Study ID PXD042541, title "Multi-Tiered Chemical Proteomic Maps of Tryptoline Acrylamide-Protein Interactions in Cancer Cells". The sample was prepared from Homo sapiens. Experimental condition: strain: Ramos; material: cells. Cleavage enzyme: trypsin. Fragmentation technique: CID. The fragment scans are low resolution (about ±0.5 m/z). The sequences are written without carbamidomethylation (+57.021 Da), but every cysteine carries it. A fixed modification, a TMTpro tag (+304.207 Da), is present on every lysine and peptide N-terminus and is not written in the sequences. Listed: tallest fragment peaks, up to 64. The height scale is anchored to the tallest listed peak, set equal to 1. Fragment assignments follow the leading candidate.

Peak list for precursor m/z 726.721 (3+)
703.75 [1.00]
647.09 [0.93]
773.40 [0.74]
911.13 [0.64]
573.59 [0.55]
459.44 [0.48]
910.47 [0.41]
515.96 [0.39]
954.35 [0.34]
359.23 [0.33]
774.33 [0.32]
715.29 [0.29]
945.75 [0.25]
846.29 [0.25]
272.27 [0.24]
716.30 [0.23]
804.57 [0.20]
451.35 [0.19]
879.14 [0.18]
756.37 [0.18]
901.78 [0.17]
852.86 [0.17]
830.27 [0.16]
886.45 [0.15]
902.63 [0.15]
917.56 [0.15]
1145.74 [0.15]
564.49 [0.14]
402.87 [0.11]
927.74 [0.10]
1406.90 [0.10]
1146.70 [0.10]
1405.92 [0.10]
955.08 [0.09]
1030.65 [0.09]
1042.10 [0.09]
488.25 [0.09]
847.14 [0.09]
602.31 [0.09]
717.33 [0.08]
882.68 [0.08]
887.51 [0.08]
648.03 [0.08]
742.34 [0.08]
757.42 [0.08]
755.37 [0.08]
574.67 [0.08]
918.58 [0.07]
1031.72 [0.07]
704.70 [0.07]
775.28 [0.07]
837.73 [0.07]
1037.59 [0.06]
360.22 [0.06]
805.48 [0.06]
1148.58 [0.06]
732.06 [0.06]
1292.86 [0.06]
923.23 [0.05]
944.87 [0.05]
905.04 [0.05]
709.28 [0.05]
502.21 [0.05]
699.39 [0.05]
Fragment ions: 272.27 is y2 +PR; 359.23 is y3 +S; 488.25 is y4 +E; 602.31 is y5 +N; 773.40 is y7 +GN; 886.45 is y8 +I; 1148.58 is y10 +DF; 804.57 is b4; 402.87 is b4^2+; 917.56 is b5 +I; 459.44 is b5^2+; 1030.65 is b6 +L; 515.96 is b6^2+; 1145.74 is b7 +D; 573.59 is b7^2+; 1292.86 is b8 +F; 647.09 is b8^2+; 1405.92 is b9 +I; 703.75 is b9^2+; 732.06 is b10^2+ +G; 846.29 is b12^2+ +NN; 910.47 is b13^2+ +E; 954.35 is b14^2+ +S; 699.39 is y6-17; 755.37 is y7-18; 756.37 is y7-17; 901.78 is b13-18^2+; 360.22 is y3 13C; 757.42 is y7-17 13C; 774.33 is y7 13C; 805.48 is b4 13C; 887.51 is y8 13C; 918.58 is b5 13C; 1031.72 is b6 13C; 1146.70 is b7 13C; 1406.90 is b9 13C
First choice: LEQEILDFIGNNESPR
Est. probability: 0.99
Could also be: nothing close
Modified residues: only the fixed ones
Elemental formula: C89[13C]7H153N23[15N]2O32
Cleavages seen: 11 of 15
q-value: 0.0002
From protein: R3H domain-containing protein 1 (R3HDM1, Q15032)
Protein positions: 174-189
Taxon: Homo sapiens
Observed mass: 2177.141 Da
Order taken from the database: L1-E4, P15-R16